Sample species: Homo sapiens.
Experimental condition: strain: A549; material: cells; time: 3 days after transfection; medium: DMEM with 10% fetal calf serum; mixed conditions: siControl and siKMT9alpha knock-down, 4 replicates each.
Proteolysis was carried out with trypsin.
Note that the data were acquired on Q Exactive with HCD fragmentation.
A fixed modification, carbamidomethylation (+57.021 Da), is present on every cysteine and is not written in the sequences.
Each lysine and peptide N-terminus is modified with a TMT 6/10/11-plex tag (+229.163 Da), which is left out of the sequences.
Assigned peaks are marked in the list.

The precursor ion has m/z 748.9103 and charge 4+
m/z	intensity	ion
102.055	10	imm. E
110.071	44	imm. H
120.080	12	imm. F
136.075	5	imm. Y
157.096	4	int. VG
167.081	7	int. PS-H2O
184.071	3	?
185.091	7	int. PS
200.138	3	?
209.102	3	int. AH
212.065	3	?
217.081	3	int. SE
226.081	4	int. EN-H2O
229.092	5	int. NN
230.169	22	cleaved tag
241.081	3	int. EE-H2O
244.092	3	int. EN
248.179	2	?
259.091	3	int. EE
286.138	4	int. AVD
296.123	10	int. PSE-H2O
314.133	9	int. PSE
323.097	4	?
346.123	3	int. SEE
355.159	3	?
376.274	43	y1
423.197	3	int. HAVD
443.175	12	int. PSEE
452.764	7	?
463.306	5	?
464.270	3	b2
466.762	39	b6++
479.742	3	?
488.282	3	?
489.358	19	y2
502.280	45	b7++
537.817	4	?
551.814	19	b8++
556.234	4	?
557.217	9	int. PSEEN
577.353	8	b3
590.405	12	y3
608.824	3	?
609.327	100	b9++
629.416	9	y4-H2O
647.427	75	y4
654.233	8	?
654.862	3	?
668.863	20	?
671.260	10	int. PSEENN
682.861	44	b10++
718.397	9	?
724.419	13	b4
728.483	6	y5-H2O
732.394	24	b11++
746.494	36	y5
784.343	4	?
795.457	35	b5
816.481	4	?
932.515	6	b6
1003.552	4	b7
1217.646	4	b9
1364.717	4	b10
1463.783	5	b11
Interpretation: AYLFAHAVDFVPSEENNLVGTLK, confident
Modifications: only the fixed ones
Chemical formula: C133[13C]8H216N30[15N]2O39
Precursor error: +0.3 ppm
Explained intensity: 89%
Backbone bonds with an ion: 15 of 22
From protein: Pre-rRNA-processing protein TSR1 homolog (TSR1, Q2NL82)
Species: Homo sapiens
Precursor neutral mass: 2991.612 Da